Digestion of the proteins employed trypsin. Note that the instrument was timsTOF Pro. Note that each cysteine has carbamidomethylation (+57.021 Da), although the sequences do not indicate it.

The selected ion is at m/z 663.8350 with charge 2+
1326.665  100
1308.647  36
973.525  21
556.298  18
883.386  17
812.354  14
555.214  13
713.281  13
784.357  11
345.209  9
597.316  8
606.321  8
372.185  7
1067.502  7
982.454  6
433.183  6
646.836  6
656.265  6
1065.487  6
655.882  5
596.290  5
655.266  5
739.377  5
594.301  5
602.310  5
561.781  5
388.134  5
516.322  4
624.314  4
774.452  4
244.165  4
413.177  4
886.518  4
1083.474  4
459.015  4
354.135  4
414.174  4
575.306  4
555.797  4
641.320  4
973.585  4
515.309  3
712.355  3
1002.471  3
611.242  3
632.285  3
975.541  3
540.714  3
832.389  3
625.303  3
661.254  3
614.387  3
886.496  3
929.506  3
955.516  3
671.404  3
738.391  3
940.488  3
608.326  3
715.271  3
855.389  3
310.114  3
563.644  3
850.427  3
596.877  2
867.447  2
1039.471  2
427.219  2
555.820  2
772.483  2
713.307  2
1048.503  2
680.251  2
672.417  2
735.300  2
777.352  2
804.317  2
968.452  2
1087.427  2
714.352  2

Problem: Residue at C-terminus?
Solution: Lysine (K).

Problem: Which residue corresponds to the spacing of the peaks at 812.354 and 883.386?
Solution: Measured gap 71.032 versus residue mass 71.037: a match to alanine (A).

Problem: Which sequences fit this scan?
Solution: DTHSNTGVAVTPK, probability 0.99

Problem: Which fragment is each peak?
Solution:
  244.165 y2+
  345.209 y3+
  354.135 b3+
  372.185 int. NTGV
  515.309 y5+
  555.214 b5+
  555.797 y11++
  597.316 y12-H2O++
  606.321 y12++
  614.387 y6+
  656.265 b6+
  671.404 y7+
  713.281 b7+
  784.357 a8+
  812.354 b8+
  855.389 a9+
  883.386 b9+
  886.496 y9+
  955.516 y10-H2O+
  973.525 y10+
  982.454 b10+
  1065.487 b11-H2O+
  1326.665 precursor+